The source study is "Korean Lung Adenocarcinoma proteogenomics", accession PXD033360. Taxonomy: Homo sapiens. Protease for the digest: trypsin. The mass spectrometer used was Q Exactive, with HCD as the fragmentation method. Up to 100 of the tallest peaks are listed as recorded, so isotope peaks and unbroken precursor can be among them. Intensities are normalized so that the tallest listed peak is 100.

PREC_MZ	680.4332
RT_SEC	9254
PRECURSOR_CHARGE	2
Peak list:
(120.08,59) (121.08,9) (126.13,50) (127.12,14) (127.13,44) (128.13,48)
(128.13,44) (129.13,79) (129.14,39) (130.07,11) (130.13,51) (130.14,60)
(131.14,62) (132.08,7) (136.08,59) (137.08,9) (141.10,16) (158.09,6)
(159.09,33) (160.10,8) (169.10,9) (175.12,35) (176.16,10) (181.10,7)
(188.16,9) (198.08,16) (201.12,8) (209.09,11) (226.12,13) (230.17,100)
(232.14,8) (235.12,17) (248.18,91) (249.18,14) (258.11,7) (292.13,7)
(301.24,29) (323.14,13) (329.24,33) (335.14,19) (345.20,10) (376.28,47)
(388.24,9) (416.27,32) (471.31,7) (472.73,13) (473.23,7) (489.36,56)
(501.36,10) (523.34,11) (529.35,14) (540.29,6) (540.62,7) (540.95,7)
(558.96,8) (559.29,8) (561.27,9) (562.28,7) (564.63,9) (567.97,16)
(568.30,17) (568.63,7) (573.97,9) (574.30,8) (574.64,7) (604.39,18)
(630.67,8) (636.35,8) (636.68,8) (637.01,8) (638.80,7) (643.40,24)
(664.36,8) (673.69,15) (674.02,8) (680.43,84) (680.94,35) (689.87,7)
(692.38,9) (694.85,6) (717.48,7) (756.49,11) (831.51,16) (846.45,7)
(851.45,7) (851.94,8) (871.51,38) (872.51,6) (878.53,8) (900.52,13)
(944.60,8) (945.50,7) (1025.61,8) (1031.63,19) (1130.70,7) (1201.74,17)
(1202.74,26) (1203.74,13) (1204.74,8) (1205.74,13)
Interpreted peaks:
ion	m/z
tag reporter	126.13
tag reporter	127.12
tag reporter	127.13
tag reporter	128.13
tag reporter	128.13
tag reporter	129.13
tag reporter	129.14
tag reporter	130.13
tag reporter	130.14
tag reporter	131.14
whole tag	230.17
a1	301.24
b1	329.24
y1	376.28
b2	416.27
y2	489.36
a3	501.36
b3	529.35
y3	604.39
b4	643.40
prec++	680.43
prec++ M+1	680.94
y4	717.48
b5	756.49
y5	831.51
b6	871.51
b6 M+1	872.51
y6	944.60
y7	1031.63
Top hit: [TMT6plex]-VSINIDLK[TMT6plex]
Confidence in the match: high
Modified residues: a TMT 6/10/11-plex tag on the N-terminus and a TMT 6/10/11-plex tag on K8 | Precursor mass error: -1.5 ppm | Intensity explained: 54% | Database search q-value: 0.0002 | Protein's organism: Homo sapiens | Neutral mass: 1358.852 Da | Order not fixed by the main ion series: none